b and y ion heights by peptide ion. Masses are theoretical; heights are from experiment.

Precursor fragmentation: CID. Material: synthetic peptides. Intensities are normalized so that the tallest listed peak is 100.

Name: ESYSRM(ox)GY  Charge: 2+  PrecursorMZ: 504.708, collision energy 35
[182.081,43%] [y1+]
[217.082,5%] [b2+]
[239.103,46%] [y2+]
[315.139,2%] [y5++]
[380.145,2%] [b3+]
[386.138,47%] [y3+]
[396.671,74%] [y6++]
[414.171,12%] [b7++]
[440.187,8%] [y7++]
[467.177,4%] [b4+]
[542.239,78%] [y4+]
[623.278,4%] [b5+]
[629.271,100%] [y5+]
[770.314,4%] [b6+]
[792.334,26%] [y6+]
[827.335,9%] [b7+]
[879.367,3%] [y7+]

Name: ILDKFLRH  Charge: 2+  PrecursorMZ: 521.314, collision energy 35
[156.077,39%] [y1+]
[227.175,20%] [b2+]
[309.186,6%] [b5++]
[312.178,17%] [y2+]
[342.202,26%] [b3+]
[350.716,41%] [y5++]
[365.729,7%] [b6++]
[408.230,93%] [y6++]
[425.262,57%] [y3+]
[443.779,44%] [b7++]
[464.772,59%] [y7++]
[470.297,50%] [b4+]
[572.330,76%] [y4+]
[617.366,22%] [b5+]
[700.425,28%] [y5+]
[730.450,9%] [b6+]
[815.452,52%] [y6+]
[886.551,100%] [b7+]

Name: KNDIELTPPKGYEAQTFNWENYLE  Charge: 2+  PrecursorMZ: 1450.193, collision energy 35
[471.256,4%] [b4+]
[538.251,2%] [y4+]
[600.299,6%] [b5+]
[667.293,4%] [y5+]
[678.862,2%] [b12++]
[713.383,14%] [b6+]
[743.383,10%] [b13++]
[814.430,87%] [b7+]
[842.931,2%] [b15++]
[853.373,5%] [y6+]
[893.455,4%] [b16++]
[911.483,4%] [b8+]
[967.416,7%] [y7+]
[1008.536,2%] [b9+]
[1024.010,3%] [b18++]
[1043.481,6%] [y17++]
[1094.005,1%] [y18++]
[1114.484,4%] [y8+]
[1117.050,6%] [b19++]
[1136.631,13%] [b10+]
[1150.547,2%] [y19++]
[1181.571,29%] [b20++]
[1193.652,5%] [b11+]
[1215.068,2%] [y20++]
[1215.532,6%] [y9+]
[1238.593,27%] [b21++]
[1271.610,5%] [y21++]
[1320.124,55%] [b22++]
[1329.124,3%] [y22++]
[1343.590,5%] [y10+]
[1356.716,15%] [b12+]
[1376.666,100%] [b23++]
[1386.145,8%] [y23++]
[1414.627,6%] [y11+]
[1485.758,19%] [b13+]
[1543.670,2%] [y12+]
[1556.796,12%] [b14+]
[1684.854,21%] [b15+]
[1706.733,2%] [y13+]
[1763.755,9%] [y14+]
[1785.902,10%] [b16+]
[1891.850,7%] [y15+]
[1932.970,15%] [b17+]
[1988.902,8%] [y16+]

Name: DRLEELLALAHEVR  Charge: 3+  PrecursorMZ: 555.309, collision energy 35
[175.119,7%] [y1+]
[257.635,3%] [b4++]
[270.648,33%] [y4++]
[272.135,3%] [b2+]
[274.187,44%] [y2+]
[306.167,22%] [y5++]
[322.156,3%] [b5++]
[362.709,19%] [y6++]
[378.698,8%] [b6++]
[385.219,4%] [b3+]
[398.227,31%] [y7++]
[403.230,29%] [y3+]
[435.240,17%] [b7++]
[454.769,17%] [y8++]
[470.759,32%] [b8++]
[511.311,14%] [y9++]
[514.262,10%] [b4+]
[527.301,18%] [b9++]
[540.289,76%] [y4+]
[562.819,1%] [b10++]
[575.833,7%] [y10++]
[611.326,100%] [y5+]
[631.349,24%] [b11++]
[640.354,8%] [y11++]
[643.305,29%] [b5+]
[695.870,44%] [b12++]
[696.896,65%] [y12++]
[724.410,58%] [y6+]
[745.404,24%] [b13++]
[756.389,69%] [b6+]
[795.447,44%] [y7+]
[869.473,39%] [b7+]
[908.531,7%] [y8+]
[940.510,69%] [b8+]
[1053.594,14%] [b9+]
[1124.631,17%] [b10+]

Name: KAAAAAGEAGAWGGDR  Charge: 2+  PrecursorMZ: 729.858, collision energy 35
[271.176,9%] [b3+]
[290.146,1%] [y2+]
[342.214,20%] [b4+]
[347.167,3%] [y3+]
[371.198,6%] [b9++]
[395.186,4%] [y8++]
[399.709,3%] [b10++]
[404.189,16%] [y4+]
[413.251,21%] [b5+]
[435.227,4%] [b11++]
[459.707,1%] [y9++]
[484.288,33%] [b6+]
[488.218,3%] [y10++]
[523.736,3%] [y11++]
[528.267,9%] [b12++]
[541.309,10%] [b7+]
[556.778,4%] [b13++]
[559.255,6%] [y12++]
[585.289,6%] [b14++]
[590.268,27%] [y5+]
[594.773,3%] [y13++]
[630.292,16%] [y14++]
[642.802,7%] [b15++]
[661.305,17%] [y6+]
[665.810,21%] [y15++]
[670.352,33%] [b8+]
[718.327,47%] [y7+]
[741.389,19%] [b9+]
[789.364,51%] [y8+]
[798.410,7%] [b10+]
[869.448,13%] [b11+]
[918.406,24%] [y9+]
[975.428,100%] [y10+]
[1046.465,77%] [y11+]
[1055.527,20%] [b12+]
[1112.548,1%] [b13+]
[1117.502,47%] [y12+]
[1169.570,4%] [b14+]
[1188.539,27%] [y13+]
[1259.576,20%] [y14+]
[1284.597,19%] [b15+]
[1330.613,24%] [y15+]

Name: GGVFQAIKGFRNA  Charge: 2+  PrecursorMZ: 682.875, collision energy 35
[214.119,2%] [b3+]
[346.696,5%] [y6++]
[360.199,8%] [y3+]
[361.187,8%] [b4+]
[401.235,4%] [b8++]
[403.238,1%] [y7++]
[489.246,6%] [b5+]
[502.785,5%] [y9++]
[503.279,6%] [b10++]
[507.267,11%] [y4+]
[560.283,18%] [b6+]
[564.289,100%] [y5+]
[576.320,44%] [y10++]
[581.330,26%] [b11++]
[625.854,16%] [y11++]
[638.352,28%] [b12++]
[654.365,31%] [y12++]
[673.367,22%] [b7+]
[692.384,49%] [y6+]
[801.462,3%] [b8+]
[805.468,36%] [y7+]
[858.483,7%] [b9+]
[876.505,48%] [y8+]
[1004.564,19%] [y9+]
[1005.552,16%] [b10+]
[1151.632,6%] [y10+]
[1161.653,1%] [b11+]

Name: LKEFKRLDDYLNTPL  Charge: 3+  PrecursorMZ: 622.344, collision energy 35
[229.155,13%] [y2+]
[330.202,2%] [y3+]
[515.806,2%] [b8++]
[557.329,2%] [y5+]
[573.319,12%] [b9++]
[610.320,5%] [y10++]
[711.393,4%] [b11++]
[768.414,14%] [b12++]
[818.938,100%] [b13++]